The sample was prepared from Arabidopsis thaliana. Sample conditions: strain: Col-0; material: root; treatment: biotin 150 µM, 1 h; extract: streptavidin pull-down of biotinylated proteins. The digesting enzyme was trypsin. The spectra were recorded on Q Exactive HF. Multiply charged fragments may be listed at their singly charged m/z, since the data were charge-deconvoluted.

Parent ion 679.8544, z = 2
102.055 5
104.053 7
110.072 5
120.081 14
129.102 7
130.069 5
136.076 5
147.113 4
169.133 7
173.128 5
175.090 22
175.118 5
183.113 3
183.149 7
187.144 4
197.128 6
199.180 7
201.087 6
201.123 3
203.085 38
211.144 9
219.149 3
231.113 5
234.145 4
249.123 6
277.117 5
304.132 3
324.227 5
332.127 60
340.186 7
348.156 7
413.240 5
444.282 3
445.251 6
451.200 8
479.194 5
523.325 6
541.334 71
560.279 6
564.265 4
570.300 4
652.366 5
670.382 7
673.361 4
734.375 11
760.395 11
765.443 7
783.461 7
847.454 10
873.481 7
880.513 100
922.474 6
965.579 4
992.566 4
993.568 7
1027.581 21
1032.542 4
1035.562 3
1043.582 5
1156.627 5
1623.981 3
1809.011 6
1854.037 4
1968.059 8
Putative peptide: MAEFPLEPPLSK (confidence 0.99)
Mods: none
Cleavages seen: 9 of 11
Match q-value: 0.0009
Neutral mass: 1357.694 Da
Residues the ladder does not order: M1-A2, P9-L10
Matched peaks:
m/z 102.06: immonium E
m/z 104.05: immonium M
m/z 120.08: immonium F
m/z 129.10: y1-H2O
m/z 147.11: y1
m/z 173.13: int(LS-CO)
m/z 175.09: a2
m/z 183.11: int(LS-H2O)
m/z 183.15: int(PL-CO)
m/z 201.09: int(AE)
m/z 201.12: int(LS)
m/z 203.09: b2
m/z 211.14: int(PL)
m/z 234.15: y2
m/z 249.12: int(EF-CO)
m/z 277.12: int(EF)
m/z 304.13: a3
m/z 332.13: b3
m/z 340.19: int(PLE)
m/z 348.16: int(AEF)
m/z 444.28: y4
m/z 451.20: a4
m/z 479.19: b4
m/z 523.33: y5-H2O
m/z 541.33: y5
m/z 570.30: y10-NH3^2
m/z 652.37: y6-H2O
m/z 670.38: y6
m/z 783.46: y7
m/z 880.51: y8
m/z 1027.58: y9
m/z 1156.63: y10